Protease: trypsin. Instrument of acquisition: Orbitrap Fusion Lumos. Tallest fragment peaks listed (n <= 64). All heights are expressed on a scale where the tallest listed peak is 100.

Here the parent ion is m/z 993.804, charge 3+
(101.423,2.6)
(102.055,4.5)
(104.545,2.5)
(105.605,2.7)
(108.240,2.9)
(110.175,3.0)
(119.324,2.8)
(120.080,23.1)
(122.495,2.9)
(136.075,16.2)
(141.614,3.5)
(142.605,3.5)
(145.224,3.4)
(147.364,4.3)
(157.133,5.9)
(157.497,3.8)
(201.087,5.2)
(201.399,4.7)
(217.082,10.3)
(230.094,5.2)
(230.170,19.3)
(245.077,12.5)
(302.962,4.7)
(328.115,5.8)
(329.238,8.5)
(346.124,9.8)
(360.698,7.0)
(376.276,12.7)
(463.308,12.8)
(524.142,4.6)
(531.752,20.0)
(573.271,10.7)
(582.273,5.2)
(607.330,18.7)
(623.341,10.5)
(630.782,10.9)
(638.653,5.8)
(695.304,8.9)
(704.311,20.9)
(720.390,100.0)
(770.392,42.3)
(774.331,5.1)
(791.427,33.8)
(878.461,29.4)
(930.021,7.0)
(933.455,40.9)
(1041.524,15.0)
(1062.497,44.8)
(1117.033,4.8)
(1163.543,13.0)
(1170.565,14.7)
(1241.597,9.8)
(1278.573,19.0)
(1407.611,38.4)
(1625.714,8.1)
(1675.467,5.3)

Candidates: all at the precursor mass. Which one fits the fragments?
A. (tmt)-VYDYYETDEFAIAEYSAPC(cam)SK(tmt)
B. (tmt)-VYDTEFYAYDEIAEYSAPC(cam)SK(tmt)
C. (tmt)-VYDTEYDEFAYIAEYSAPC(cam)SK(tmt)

A
Matched ions (b and y): 19 for A, 13 for B and 13 for C.

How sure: firm, 99%
Annotated peaks: y1 376.276, y2 463.308, y3 623.341, y4 720.390, y4 2+ 360.698, y5 791.427, y6 878.461, y7 1041.524, y8 1170.565, y9 1241.597, b1 329.238, b3 607.330, b4 770.392, b5 933.455, b6 1062.497, b7 1163.543, b8 1278.573, b9 1407.611, b11 1625.714, int. AE 201.087, int. TD 217.082, int. DE 245.077, int. ETD-H2O 328.115, int. ETD 346.124, imm E 102.055, imm F 120.080, imm Y 136.075, whole tag 230.170